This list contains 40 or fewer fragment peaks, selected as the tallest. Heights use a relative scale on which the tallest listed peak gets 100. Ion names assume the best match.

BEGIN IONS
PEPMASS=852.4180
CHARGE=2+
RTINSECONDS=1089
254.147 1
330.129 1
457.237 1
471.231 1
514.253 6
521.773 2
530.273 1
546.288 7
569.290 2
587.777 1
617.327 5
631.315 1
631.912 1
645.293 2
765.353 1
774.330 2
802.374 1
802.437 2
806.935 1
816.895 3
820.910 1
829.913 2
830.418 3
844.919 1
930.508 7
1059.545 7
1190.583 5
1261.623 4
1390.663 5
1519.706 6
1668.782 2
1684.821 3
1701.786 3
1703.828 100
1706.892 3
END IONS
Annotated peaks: 546.288 y4, 617.327 y5 +A, 802.437 y6 +K(+57.02), 930.508 y7 +Q, 1059.545 y8 +E, 530.273 y8^2+, 1190.583 y9 +M, 1261.623 y10 +A, 631.315 y10^2+, 1390.663 y11 +E, 1519.706 y12 +E, 816.895 y13^2+ +L, 514.253 b5, 645.293 b6 +M, 774.330 b7 +E, 765.353 b13^2+, 457.237 y7-17^2+, 1703.828 precursor, 330.129 internal EEA
Peptide candidates:
  ALEEAMEQK(+57.02)AELER	strong, 90%
PTMs: carbamidomethylation on K9
Monoisotopic mass: 1702.8196 Da
Precursor error: +1.1 ppm
Intensity explained: 85%
Bond coverage: 11 of 13
Species: Mus musculus
Neutral mass: 1702.821 Da
Order taken from the database: E11-E13

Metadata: The sample material stems from Mus musculus. Sample conditions: material: bone marrow myeloma cells; treatment: immunoprecipitation with anti-YBX1 antibody; extract: YBX1 immunoprecipitate, in-gel trypsin digest. The digest was prepared with trypsin. Mass spectrometer: Q Exactive HF. Fragmentation method: CID.